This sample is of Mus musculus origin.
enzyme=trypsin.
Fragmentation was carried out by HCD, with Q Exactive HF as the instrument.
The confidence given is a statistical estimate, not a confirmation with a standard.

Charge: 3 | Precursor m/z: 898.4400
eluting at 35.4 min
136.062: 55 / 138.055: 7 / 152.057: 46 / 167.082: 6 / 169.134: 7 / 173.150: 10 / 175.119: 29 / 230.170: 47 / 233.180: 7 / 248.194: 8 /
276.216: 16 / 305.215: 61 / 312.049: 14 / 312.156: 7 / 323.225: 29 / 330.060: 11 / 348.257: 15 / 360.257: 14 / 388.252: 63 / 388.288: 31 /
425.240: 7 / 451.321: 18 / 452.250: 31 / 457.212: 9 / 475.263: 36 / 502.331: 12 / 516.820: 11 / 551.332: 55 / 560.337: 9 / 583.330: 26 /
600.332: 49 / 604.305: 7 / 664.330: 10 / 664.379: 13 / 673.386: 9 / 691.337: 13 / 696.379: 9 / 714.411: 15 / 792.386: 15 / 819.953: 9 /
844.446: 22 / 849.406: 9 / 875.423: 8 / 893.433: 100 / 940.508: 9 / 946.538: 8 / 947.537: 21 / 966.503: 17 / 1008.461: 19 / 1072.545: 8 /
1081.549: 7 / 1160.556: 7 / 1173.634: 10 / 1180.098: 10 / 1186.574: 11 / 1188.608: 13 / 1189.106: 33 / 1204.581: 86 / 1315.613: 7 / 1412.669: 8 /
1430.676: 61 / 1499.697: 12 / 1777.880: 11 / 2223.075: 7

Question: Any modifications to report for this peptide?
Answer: Yes, specifically a TMTpro tag on the N-terminus, oxidation on M1, a TMTpro tag on K4 and phosphorylation on S5.

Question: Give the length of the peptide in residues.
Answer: It contains 18 residues.

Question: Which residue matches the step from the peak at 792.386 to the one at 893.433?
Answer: Taking the difference yields 101.047, in agreement with threonine (T), residue mass 101.048.

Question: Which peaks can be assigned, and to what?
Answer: 175.119 = y(1), 475.263 = y(4), 604.305 = y(5), 691.337 = y(6), 792.386 = y(7), 893.433 = y(8), 1008.461 = y(9), 1204.581 = y(11), 1430.676 = y(13), 452.250 = b(1), 664.330 = b(3), 1160.556 = b(15)^2, 875.423 = y(8)-H2O, 1186.574 = y(11)-H2O, 1315.613 = y(12)-H2O, 1412.669 = y(13)-H2O, 1499.697 = y(14)-H3PO4, 966.503 = y(15)-H3PO4^2, 1072.545 = y(17)-H3PO4^2, 600.332 = b(3)-CH4SO, 583.330 = b(5)-H3PO4^2, 696.379 = b(7)-H3PO4^2, 312.156 = internal PVD, 305.215 = intact tag

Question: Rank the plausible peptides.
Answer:
1. [TMTpro]-M[Oxidation]PDK[TMTpro]S[Phospho]PEPVDTTSETQAR, probability 0.99

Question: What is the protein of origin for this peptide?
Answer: Proliferation marker protein Ki-67 (Mki67, E9PVX6), residues 2541 to 2558.

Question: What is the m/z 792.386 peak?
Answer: The ion y(7) gives the peak at m/z 792.386; it corresponds to the last 7 residues (TSETQAR), charge 1+.

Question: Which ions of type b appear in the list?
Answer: b1, b3 and b15.

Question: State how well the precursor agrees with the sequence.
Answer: Theoretical m/z = 898.4377, thus error = +2.6 ppm.